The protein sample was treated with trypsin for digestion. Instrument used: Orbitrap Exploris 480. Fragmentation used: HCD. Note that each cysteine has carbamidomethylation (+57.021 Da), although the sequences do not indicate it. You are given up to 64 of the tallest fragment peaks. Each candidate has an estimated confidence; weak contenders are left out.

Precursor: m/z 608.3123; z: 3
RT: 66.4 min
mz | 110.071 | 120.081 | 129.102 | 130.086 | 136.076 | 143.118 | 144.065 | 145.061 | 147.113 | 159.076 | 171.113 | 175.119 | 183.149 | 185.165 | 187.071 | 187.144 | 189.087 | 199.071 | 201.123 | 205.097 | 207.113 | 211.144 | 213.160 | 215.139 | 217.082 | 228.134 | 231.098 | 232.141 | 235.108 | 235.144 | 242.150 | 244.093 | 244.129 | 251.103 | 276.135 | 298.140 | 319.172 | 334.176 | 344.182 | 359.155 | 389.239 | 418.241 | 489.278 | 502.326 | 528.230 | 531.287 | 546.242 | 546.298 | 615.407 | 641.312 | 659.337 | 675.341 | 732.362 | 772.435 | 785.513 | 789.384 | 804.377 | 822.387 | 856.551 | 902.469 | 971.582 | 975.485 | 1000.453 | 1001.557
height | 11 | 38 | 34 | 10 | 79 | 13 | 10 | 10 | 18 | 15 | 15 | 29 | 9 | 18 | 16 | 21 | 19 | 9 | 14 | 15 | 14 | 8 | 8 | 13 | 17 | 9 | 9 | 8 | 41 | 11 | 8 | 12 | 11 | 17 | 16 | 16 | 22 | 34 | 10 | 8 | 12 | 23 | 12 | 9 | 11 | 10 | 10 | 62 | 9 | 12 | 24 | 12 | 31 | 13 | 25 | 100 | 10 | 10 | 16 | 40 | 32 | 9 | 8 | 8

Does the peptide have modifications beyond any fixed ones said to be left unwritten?
The answer is no.

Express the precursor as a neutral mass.
Taking the proton mass 1.00728 off the m/z and then multiplying by 3 gives 1821.915 Da.

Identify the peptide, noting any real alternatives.
1) DTVTELYVLGGEGAVSGR [secure, 99%]

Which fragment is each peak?
Imm-Y	136.076
int LG-CO	143.118
int GE-CO	159.076
int LG	171.113
y1+	175.119
int VL-CO	185.165
int GE	187.071
a2+	189.087
b2-H2O+	199.071
int TV	201.123
int VL	213.160
b2+	217.082
int LGG	228.134
int TE	231.098
y2+	232.141
int GGE	244.093
b3-H2O+	298.140
y3+	319.172
int TEL	344.182
y4+	418.241
y5+	489.278
b5-H2O+	528.230
b5+	546.242
y6+	546.298
b6-H2O+	641.312
y7+	675.341
y8+	732.362
y9+	789.384
b7-H2O+	804.377
b7+	822.387
y10+	902.469
Probable co-eluting peptide: SGVDAGLLLLEK/2 at m/z 607.85, with b2+ 145.061, y1+ 147.113, b3+ 244.129, b4+ 359.155, y3+ 389.239, y4+ 502.326, y5+ 615.407, y7+ 785.513, y8+ 856.551, y9+ 971.582